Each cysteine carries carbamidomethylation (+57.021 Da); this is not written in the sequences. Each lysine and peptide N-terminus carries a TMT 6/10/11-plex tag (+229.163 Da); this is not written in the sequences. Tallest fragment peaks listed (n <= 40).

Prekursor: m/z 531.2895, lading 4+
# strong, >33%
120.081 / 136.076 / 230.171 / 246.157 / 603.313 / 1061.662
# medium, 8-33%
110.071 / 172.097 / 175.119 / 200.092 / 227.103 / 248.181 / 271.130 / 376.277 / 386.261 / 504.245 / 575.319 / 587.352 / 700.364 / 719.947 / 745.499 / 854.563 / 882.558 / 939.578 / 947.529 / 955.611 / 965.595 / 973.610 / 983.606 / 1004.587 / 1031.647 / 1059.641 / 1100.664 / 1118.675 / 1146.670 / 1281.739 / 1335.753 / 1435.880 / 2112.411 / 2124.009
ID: GCGVVKFESPEVAER
Conf.: good, 90%
Molecular formula: C87[13C]8H154N22[15N]2O28S | Calculated monoisotopic mass: 2121.1294 Da | Precursor error: -0.2 ppm | Explained intensity: 34% | Cleavages seen: 6 of 14 | Measured neutral mass: 2121.129 Da | Residues the ladder does not order: G1-G3, V5-K6, F7-E8, P10-E14
Peak labels: 175.119 [y1], 700.364 [y6], 504.245 [b3], 603.313 [b4], 1059.641 [b6], 1335.753 [b8], 575.319 [a4], 1031.647 [a6], 120.081 [imm. F], 230.171 [whole tag]

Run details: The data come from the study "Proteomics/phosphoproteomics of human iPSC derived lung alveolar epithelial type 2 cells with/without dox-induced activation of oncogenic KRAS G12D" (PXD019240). Organism(s): Homo sapiens. The proteins were cleaved with trypsin. Spectra from Q Exactive HF-X. Fragment peaks have been charge-reduced to 1+ wherever their charge could be determined.